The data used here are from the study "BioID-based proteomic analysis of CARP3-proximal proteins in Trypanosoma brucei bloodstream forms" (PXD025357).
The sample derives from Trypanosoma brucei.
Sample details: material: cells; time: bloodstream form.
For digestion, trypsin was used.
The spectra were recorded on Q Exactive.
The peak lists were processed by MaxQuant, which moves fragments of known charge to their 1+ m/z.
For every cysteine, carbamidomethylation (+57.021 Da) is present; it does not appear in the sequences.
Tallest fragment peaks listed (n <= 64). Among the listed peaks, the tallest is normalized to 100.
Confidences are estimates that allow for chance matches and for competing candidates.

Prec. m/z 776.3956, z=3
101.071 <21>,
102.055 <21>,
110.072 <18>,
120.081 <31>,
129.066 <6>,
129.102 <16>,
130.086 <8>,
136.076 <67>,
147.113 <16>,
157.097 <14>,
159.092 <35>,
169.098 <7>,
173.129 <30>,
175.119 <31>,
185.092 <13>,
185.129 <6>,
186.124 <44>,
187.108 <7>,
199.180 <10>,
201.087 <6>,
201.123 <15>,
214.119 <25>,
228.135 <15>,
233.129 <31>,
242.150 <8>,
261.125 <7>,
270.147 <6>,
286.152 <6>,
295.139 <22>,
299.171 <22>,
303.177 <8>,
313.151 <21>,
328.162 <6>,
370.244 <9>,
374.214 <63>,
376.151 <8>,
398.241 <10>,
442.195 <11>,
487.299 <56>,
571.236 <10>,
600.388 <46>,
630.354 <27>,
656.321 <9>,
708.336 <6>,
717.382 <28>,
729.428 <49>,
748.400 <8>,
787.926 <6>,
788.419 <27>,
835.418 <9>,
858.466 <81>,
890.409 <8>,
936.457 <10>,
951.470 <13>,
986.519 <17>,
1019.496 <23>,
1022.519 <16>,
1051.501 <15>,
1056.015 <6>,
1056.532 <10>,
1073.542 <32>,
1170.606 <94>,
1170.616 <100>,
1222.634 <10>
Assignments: 175.119: y1, 303.177: y2, 374.214: y3, 487.299: y4, 600.388: y5, 729.428: y6, 858.466: y7, 986.519: y8, 1073.542: y9, 1170.606: y10, 129.066: b2, 242.150: b3, 299.171: b4, 398.241: b5, 286.152: y2-NH3, 1056.532: y9-NH3, 101.071: a2, 370.244: a5, 295.139: internal PSQ-H2O, 313.151: internal PSQ, 442.195: internal EPSQ, 571.236: internal PSQEE, 102.055: immonium E
ID: GALGVDVESSLEPSQEEIIAQR, probability 99%
Mods: none; Error: -0.1 ppm; Backbone bonds with an ion: 14 of 21; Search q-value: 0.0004; From protein: Archaic translocase outer mitochondrial membrane 40 (Tb09.211.1240, Q38E31); Residues: 24-45; Organism: Trypanosoma brucei; Precursor neutral mass: 2326.165 Da; Order taken from the database: G1-A2, D6-E12